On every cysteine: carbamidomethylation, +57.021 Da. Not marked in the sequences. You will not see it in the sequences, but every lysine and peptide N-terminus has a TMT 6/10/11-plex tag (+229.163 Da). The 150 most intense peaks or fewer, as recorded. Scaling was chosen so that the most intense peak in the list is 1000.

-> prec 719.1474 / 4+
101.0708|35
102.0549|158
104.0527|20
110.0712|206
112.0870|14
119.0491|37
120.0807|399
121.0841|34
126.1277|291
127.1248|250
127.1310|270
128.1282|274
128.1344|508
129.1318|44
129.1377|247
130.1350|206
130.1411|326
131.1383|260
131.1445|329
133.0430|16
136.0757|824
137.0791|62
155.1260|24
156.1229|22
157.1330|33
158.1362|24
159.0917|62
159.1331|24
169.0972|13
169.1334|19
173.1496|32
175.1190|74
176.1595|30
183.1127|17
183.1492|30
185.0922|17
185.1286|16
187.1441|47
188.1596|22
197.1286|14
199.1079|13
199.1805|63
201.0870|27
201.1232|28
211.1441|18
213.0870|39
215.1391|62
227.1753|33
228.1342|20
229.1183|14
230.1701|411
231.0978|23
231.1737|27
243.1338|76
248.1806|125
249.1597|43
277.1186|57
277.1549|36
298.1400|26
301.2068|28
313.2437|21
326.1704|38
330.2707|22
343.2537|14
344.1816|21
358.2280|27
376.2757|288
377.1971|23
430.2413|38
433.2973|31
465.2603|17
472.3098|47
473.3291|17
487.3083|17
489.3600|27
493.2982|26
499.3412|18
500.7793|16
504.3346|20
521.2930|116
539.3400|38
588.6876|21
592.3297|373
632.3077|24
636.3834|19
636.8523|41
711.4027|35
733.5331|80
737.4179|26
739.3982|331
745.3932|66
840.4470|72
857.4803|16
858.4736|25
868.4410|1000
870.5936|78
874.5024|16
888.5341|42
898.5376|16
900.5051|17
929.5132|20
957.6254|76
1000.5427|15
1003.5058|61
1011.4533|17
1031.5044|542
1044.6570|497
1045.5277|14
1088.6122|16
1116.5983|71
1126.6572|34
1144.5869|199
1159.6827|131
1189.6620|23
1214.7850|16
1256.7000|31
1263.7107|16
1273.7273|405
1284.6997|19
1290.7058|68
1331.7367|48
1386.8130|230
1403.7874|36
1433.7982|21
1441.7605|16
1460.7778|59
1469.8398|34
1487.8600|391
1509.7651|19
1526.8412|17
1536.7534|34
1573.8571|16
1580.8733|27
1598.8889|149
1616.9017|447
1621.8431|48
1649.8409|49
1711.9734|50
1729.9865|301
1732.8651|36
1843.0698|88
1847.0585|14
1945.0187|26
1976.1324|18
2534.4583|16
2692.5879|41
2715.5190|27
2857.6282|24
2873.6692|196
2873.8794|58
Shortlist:
- AGYAFEYLIETLNDSSHKK, probability 99%
Elemental formula: C123[13C]12H208N27[15N]3O38 | Intensity explained: 82% | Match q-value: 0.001 | Neutral mass: 2872.560 Da | Stretches of unproven order: none
Labelled peaks: 102.0549 E immonium | 110.0712 H immonium | 120.0807 F immonium | 121.0841 F immonium 13C | 126.1277 reporter | 127.1248 reporter | 127.1310 reporter | 128.1282 reporter | 128.1344 reporter | 129.1318 reporter | 129.1377 reporter | 130.1350 reporter | 130.1411 reporter | 131.1383 reporter | 131.1445 reporter | 136.0757 Y immonium | 137.0791 Y immonium 13C | 187.1441 TL-CO internal | 197.1286 TL-H2O internal | 199.1805 LI-CO internal | 213.0870 ET-H2O internal | 215.1391 TL internal | 227.1753 LI internal | 228.1342 LN internal | 230.1701 cleaved tag | 231.0978 ET internal | 231.1737 cleaved tag 13C | 243.1338 IE internal | 249.1597 YL-CO internal | 277.1186 FE internal | 277.1549 YL internal | 301.2068 b1 | 326.1704 IET-H2O internal | 344.1816 IET internal | 358.2280 b2 | 376.2757 y1 | 493.2982 a3 | 521.2930 b3 | 592.3297 b4 | 711.4027 a5 | 733.5331 y2 | 739.3982 b5 | 840.4470 a6 | 868.4410 b6 | 870.5936 y3 | 957.6254 y4 | 1003.5058 a7 | 1031.5044 b7 | 1044.6570 y5 | 1116.5983 a8 | 1144.5869 b8 | 1159.6827 y6 | 1256.7000 y7-NH3 | 1273.7273 y7 | 1386.8130 y8 | 1469.8398 y9-H2O | 1487.8600 y9 | 1598.8889 y10-H2O | 1616.9017 y10 | 1711.9734 y11-H2O | 1729.9865 y11 | 1843.0698 y12

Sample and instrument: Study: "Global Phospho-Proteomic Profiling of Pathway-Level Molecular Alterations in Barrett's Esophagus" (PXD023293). Species: Homo sapiens. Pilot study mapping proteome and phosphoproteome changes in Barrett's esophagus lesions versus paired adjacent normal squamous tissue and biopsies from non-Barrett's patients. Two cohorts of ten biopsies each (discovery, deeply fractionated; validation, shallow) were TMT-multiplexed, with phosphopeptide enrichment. Experimental condition: material: esophageal biopsy; multiplexed: Barrett's esophagus, paired adjacent normal and non-Barrett's control biopsies. Proteins were cut into peptides with trypsin. Instrument used: Q Exactive HF-X. Charge deconvolution was applied to those fragments whose charge was readable.